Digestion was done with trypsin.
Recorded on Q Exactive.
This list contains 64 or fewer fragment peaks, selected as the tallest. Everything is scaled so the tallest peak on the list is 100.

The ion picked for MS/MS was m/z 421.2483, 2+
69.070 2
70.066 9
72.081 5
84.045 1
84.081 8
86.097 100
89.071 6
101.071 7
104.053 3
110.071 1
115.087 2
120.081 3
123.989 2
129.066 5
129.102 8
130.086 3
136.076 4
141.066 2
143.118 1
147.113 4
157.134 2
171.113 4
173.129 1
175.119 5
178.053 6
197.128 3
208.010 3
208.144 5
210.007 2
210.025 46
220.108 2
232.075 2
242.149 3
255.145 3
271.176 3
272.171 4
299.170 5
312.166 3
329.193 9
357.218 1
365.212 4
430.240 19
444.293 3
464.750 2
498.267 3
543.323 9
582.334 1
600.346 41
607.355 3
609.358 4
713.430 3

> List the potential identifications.
1. GAIGLTGPR, 0.99

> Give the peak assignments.
70.066 [imm(P)] | 86.097 [imm(L/I)] | 101.071 [a2] | 129.066 [b2] | 143.118 [IG-CO internal] | 171.113 [IG internal] | 175.119 [y1] | 242.149 [b3] | 255.145 [y2-NH3] | 271.176 [a4] | 272.171 [y2] | 299.170 [b4] | 312.166 [y3-NH3] | 329.193 [y3] | 357.218 [y7++] | 430.240 [y4] | 543.323 [y5] | 582.334 [y6-H2O] | 600.346 [y6] | 713.430 [y7]

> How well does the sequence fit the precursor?
The error is +0.4 ppm relative to the theoretical m/z of 421.2482.

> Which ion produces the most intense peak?
The peak at m/z 86.097 is assigned to imm(L/I), which represents the immonium ion of leucine or isoleucine.